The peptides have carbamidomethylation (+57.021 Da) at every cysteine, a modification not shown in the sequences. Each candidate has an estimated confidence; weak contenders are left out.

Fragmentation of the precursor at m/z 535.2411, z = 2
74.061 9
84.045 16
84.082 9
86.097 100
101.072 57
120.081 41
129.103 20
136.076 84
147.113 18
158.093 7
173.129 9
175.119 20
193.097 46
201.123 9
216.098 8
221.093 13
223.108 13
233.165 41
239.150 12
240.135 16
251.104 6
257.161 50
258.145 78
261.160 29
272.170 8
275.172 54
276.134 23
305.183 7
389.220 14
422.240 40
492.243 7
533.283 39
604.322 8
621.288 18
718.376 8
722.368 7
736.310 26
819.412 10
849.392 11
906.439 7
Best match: GYLDEETSR
Probability correct: 0.99
Modifications: none
Formula: C44H68N12O19
Calculated monoisotopic mass: 1068.4724 Da
Precursor error: -4.4 ppm
Cleavages seen: 5 of 8
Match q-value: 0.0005
Source protein: Plectin (PYGM, A0ABI7VTX6)
Position in protein: 3547-3555
Neutral mass: 1068.468 Da
Annotation: 74.061 is immonium T | 84.045 is immonium E-H2O | 86.097 is immonium L/I | 136.076 is immonium Y | 158.093 is y1-NH3 | 175.119 is y1 | 193.097 is a2 | 221.093 is b2 | 492.243 is y4 | 621.288 is y5 | 736.310 is y6 | 849.392 is y7
Likely co-fragmented peptide: YSTNAPGGFR, charge 2, m/z 535.26; its peaks: 251.104 is b2 | 533.283 is y5 | 604.322 is y6 | 819.412 is y8 | 906.439 is y9

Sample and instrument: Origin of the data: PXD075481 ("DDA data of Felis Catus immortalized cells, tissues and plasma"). Source organism: Felis catus. Digestion was done with trypsin. Instrument = Q Exactive HF; fragmentation = HCD.